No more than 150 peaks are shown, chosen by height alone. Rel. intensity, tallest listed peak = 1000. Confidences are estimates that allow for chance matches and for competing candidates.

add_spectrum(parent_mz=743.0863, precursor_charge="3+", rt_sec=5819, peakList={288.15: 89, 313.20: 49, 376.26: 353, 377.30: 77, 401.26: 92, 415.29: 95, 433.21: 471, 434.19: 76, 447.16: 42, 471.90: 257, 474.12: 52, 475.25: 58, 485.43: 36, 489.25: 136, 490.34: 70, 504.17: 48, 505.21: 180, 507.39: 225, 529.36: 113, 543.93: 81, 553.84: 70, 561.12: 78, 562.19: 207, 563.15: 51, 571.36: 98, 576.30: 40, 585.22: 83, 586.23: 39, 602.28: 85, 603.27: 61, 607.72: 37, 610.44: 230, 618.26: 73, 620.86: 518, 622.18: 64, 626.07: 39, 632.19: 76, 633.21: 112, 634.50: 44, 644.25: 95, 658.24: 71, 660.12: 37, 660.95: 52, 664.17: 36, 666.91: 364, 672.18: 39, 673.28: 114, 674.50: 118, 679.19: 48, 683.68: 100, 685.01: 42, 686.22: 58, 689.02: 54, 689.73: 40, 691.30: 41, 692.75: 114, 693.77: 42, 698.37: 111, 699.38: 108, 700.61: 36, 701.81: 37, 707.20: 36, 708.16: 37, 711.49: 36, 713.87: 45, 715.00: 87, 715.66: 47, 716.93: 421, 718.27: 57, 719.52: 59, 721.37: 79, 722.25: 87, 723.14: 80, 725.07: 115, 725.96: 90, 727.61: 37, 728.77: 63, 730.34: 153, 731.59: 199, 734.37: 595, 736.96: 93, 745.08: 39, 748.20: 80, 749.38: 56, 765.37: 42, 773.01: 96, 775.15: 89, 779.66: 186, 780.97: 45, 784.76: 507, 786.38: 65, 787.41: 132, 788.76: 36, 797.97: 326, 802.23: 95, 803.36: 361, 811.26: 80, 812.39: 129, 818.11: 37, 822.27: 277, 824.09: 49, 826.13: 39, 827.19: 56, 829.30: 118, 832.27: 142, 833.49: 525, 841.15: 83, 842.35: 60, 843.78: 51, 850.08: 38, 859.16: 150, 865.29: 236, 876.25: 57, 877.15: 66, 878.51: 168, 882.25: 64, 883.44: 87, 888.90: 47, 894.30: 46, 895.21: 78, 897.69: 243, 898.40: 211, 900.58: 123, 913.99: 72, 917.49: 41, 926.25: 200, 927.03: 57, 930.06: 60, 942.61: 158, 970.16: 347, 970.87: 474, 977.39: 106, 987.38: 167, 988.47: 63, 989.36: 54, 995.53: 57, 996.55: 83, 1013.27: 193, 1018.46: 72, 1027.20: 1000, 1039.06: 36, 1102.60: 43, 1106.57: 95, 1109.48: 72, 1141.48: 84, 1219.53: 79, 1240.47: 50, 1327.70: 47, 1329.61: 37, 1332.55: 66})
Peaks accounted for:
288.15 y(2)
401.26 y(3)
529.36 y(4)
987.38 y(8)
543.93 y(9)^2+
489.25 b(2)
829.30 b(5)
942.61 b(6)
1141.48 b(8)
571.36 b(8)^2+
620.86 b(9)^2+
970.87 b(15)^2+
1027.20 b(16)^2+
698.37 b(4)-18
812.39 b(5)-17
996.55 b(7)-17
841.15 b(13)-18^2+
988.47 y(8) isotope
Likeliest peptide: [TMT6plex]-QMQVLLAQVQNSEQLLR 0.99
Modified residues: a TMT 6/10/11-plex tag on the N-terminus; Elemental formula: C93[13C]4H168N27[15N]O29S; Precursor mass error: +0.6 ppm; Cleavages seen: 9 of 16; Protein's organism: Mus musculus

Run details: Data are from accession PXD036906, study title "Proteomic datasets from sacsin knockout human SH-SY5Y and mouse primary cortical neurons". The material is from Mus musculus. The digestion used trypsin. MS/MS fragmentation: CID. The fragment scans are low resolution (about ±0.5 m/z).